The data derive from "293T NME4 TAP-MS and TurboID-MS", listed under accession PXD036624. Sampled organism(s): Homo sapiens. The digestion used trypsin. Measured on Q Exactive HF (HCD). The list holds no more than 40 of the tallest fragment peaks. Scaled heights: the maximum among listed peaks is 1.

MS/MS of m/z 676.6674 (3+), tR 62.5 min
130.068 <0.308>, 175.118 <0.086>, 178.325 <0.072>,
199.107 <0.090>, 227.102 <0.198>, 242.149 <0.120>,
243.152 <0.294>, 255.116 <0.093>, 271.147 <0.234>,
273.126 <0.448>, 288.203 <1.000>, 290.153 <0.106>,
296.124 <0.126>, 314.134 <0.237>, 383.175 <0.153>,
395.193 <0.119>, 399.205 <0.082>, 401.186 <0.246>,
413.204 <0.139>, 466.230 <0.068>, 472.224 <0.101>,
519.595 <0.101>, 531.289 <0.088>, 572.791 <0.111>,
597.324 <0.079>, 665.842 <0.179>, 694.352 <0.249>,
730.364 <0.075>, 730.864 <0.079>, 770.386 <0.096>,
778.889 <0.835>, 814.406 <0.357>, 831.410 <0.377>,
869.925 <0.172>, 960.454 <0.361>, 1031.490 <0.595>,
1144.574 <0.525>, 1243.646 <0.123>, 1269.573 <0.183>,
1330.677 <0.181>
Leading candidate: (+27.99)-MLQAPESVLAEHYQDLR
Chance of being right: 0.60
Interpreted peaks: 175.118 y1, 288.203 y2, 531.289 y4, 694.352 y5, 831.410 y6, 960.454 y7, 1031.490 y8, 1144.574 y9, 572.791 y9 2+, 1243.646 y10, 1330.677 y11, 665.842 y11 2+, 730.364 y12 2+, 778.889 y13 2+, 814.406 y14 2+, 273.126 b2, 401.186 b3, 472.224 b4, 869.925 y15-NH3 2+, 255.116 b2-H2O, 383.175 b3-H2O, 199.107 int(PE-CO), 227.102 int(PE), 242.149 int(LQ), 296.124 int(PES-H2O), 314.134 int(PES), 413.204 int(PESV), 597.324 int(PESVLA), 730.864 y12 2+ 13C